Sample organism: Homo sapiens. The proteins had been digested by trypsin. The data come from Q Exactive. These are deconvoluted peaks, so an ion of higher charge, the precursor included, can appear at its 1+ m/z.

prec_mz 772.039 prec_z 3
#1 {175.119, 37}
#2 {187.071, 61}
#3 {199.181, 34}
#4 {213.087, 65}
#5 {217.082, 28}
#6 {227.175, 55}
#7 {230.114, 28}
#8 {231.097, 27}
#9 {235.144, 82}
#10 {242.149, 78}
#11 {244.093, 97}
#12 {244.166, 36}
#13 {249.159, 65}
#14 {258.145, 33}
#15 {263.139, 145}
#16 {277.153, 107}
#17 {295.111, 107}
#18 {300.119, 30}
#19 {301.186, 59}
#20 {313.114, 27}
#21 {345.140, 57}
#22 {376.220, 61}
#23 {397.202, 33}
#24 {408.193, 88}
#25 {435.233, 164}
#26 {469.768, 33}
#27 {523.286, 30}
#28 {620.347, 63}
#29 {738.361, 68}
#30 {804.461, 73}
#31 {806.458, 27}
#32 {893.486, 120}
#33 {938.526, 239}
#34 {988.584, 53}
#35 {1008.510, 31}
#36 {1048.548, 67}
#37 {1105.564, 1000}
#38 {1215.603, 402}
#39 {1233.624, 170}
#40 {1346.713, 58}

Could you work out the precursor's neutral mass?
It is 2313.095 Da, since (m/z − 1.00728) × 3 gives that value.

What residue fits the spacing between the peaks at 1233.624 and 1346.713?
With a residue mass of 113.084, leucine or isoleucine (L/I) matches the gap of 113.089.

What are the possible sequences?
1. GGETSEMYLIQPDSSVK(+57.02)PYR - probable, 90%

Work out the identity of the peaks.
y1 at 175.119, GE internal at 187.071, LI-CO internal at 199.181, PD internal at 213.087, SE internal at 217.082, LI internal at 227.175, ET internal at 231.097, IQ internal at 242.149, b3 at 244.093, YL-CO internal at 249.159, YL internal at 277.153, MY internal at 295.111, PDS internal at 300.119, b4 at 345.140, MYL internal at 408.193, y3 at 435.233, y4 at 620.347, y6 at 806.458, y7 at 893.486, y8 at 1008.510, y9 at 1105.564, y10-H2O at 1215.603, y10 at 1233.624, y11 at 1346.713

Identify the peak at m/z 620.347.
m/z 620.347 is due to y4, that is, the last 4 residues (KPYR), charge 1+.